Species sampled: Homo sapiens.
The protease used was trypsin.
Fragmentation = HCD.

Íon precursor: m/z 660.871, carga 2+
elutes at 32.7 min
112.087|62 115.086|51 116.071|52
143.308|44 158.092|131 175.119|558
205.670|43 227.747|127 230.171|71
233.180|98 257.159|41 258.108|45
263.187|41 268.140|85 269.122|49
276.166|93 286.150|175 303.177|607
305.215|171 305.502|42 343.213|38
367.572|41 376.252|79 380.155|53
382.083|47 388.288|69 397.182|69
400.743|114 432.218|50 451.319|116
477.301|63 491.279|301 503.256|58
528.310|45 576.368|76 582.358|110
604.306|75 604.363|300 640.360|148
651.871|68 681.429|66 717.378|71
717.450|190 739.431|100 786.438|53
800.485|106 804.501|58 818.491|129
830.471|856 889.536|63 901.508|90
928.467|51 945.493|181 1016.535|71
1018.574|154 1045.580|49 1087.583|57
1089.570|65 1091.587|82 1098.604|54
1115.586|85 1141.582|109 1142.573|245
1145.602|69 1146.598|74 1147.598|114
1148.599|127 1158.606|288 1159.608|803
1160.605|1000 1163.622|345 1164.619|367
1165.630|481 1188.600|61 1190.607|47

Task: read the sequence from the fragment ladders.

The precursor ion at m/z 660.871 carries charge 2+, so its neutral mass is 1319.727 Da.

Beginning at water plus a proton (19.018), read the y ions from the C-terminus:
y1 175.119: +156.101 = R
y2 303.177: +128.058 = Q
y3 432.218: +129.041 = E
y4 503.256: +71.038 = A
y5 604.306: +101.050 = T
y6 717.378: +113.072 = L/I
y7 830.471: +113.093 = L/I
y8 945.493: +115.022 = D
From the last y ion to the whole peptide (MH+): 375.24 = A with the terminal +304.21

Reading the b ions from the N-terminus, with a proton (1.007) as the start:
b1 376.252: +375.245 = A with the terminal +304.21
b2 491.279: +115.027 = D
b3 604.363: +113.084 = L/I
b4 717.450: +113.087 = L/I
b5 818.491: +101.041 = T
b6 889.536: +71.045 = A
b7 1018.574: +129.038 = E
Remainder from the last b ion to MH+ minus water: 284.15 = a gap that could be Q + R

The peptide matched here is (tmtpro)-ADLLTAEQR; its mass is calculated as 1319.737 Da. The mass differences alone cannot distinguish L from I.

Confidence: strong
Assignments: 112.09 [immonium R-NH3]; 158.09 [y1-NH3]; 175.12 [y1]; 286.15 [y2-NH3]; 303.18 [y2]; 305.22 [cleaved tag]; 376.25 [b1]; 432.22 [y3]; 491.28 [b2]; 503.26 [y4]; 576.37 [a3]; 604.31 [y5]; 604.36 [b3]; 651.87 [p-H2O++]; 717.38 [y6]; 717.45 [b4]; 800.49 [b5-H2O]; 818.49 [b5]; 830.47 [y7]; 889.54 [b6]; 928.47 [y8-NH3]; 945.49 [y8]; 1018.57 [b7]